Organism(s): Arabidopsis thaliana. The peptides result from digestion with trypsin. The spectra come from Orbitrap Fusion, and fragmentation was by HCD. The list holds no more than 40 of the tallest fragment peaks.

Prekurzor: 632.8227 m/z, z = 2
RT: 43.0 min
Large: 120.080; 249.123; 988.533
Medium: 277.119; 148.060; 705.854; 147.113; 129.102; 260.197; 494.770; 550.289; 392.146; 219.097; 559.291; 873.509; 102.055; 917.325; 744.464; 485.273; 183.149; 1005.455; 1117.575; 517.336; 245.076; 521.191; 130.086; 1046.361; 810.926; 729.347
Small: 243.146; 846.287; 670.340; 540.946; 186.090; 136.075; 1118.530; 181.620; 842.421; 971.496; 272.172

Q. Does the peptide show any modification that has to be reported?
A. Modifications to report: none.

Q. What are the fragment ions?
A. 102.055 [imm(E)], 120.080 [imm(F)], 129.102 [y1-H2O], 130.086 [y1-NH3], 147.113 [y1], 243.146 [internal NK], 245.076 [internal ED], 249.123 [a2], 260.197 [y2], 277.119 [b2], 392.146 [b3], 485.273 [internal EINK], 494.770 [y8++], 517.336 [y4], 521.191 [b4], 550.289 [y9-H2O++], 559.291 [y9++], 744.464 [y6], 873.509 [y7], 971.496 [y8-NH3], 988.533 [y8], 1005.455 [b8], 1117.575 [y9], 1118.530 [b9]

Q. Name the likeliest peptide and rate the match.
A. FEDEINKELK - 99%

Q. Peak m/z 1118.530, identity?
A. What appears at m/z 1118.530 is b9, namely the first 9 residues (FEDEINKEL), charge 1+.

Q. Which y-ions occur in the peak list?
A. y1, y2, y4, y6, y7, y8 and y9.

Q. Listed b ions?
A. b2, b3, b4, b8 and b9.

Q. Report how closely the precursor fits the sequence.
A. The m/z should be 632.8246 in theory, so the error is -3.0 ppm.